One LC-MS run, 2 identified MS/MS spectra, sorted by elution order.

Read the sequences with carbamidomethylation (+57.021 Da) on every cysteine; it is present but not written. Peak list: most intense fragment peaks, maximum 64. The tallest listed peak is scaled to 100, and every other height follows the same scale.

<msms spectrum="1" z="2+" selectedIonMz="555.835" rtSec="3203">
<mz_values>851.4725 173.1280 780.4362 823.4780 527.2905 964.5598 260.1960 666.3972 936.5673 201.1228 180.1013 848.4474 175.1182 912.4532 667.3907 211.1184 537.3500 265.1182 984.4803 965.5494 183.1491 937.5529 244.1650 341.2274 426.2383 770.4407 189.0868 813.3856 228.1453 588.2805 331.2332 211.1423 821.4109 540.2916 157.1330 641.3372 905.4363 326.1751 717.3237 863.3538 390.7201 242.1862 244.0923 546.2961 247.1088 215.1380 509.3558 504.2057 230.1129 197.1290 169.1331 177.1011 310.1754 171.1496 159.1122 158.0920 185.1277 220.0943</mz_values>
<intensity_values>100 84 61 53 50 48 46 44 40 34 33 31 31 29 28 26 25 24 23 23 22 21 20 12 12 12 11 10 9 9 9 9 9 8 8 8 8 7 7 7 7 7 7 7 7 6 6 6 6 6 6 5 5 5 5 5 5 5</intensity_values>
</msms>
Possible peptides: {"ARIPVENALK": "90%"}
Chemical formula: C49H87N15O14
Theoretical neutral mass: 1109.6557 Da
Residues the ladder does not order: A1-R2, P4-V5
Marked peaks:
- 211.1184: b2-17
- 228.1453: b2
- 242.1862: y2-18
- 260.1960: y2
- 331.2332: y3
- 341.2274: b3
- 390.7201: b7(2+)
- 426.2383: b8(2+)
- 509.3558: a5
- 537.3500: b5
- 666.3972: b6
- 770.4407: y7
- 780.4362: b7
- 823.4780: a8
- 851.4725: b8
- 936.5673: a9
- 964.5598: b9

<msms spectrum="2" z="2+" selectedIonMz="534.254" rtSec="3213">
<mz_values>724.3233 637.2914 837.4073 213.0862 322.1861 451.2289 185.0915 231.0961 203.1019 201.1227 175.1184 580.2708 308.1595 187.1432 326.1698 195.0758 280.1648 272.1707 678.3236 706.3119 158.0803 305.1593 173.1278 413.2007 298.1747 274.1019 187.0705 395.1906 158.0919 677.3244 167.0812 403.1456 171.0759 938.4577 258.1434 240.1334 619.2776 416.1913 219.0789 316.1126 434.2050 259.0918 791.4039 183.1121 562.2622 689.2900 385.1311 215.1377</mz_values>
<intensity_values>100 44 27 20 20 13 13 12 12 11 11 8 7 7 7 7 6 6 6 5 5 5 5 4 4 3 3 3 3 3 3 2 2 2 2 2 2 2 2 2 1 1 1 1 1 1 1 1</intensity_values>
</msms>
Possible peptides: {"ETISGEEFR": "99%"}
Chemical formula: C45H70N12O18
Theoretical neutral mass: 1066.4931 Da
Residues the ladder does not order: none
Marked peaks:
- 158.0919: y1-17
- 173.1278: int. IS-28
- 175.1184: y1
- 183.1121: int. IS-18
- 187.0705: int. GE
- 187.1432: int. TI-28
- 201.1227: int. IS
- 203.1019: a2
- 213.0862: b2-18
- 215.1377: int. TI
- 231.0961: b2
- 240.1334: int. ISG-18
- 258.1434: int. ISG
- 259.0918: int. EE
- 274.1019: int. SGE
- 305.1593: y2-17
- 316.1126: int. GEE
- 322.1861: y2
- 326.1698: b3-18
- 403.1456: int. SGEE
- 413.2007: b4-18
- 434.2050: y3-17
- 451.2289: y3
- 562.2622: y4-18
- 580.2708: y4
- 619.2776: y5-18
- 637.2914: y5
- 706.3119: y6-18
- 724.3233: y6
- 837.4073: y7
- 938.4577: y8

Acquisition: Enzyme used for proteolysis: trypsin. Instrument of acquisition: Q Exactive.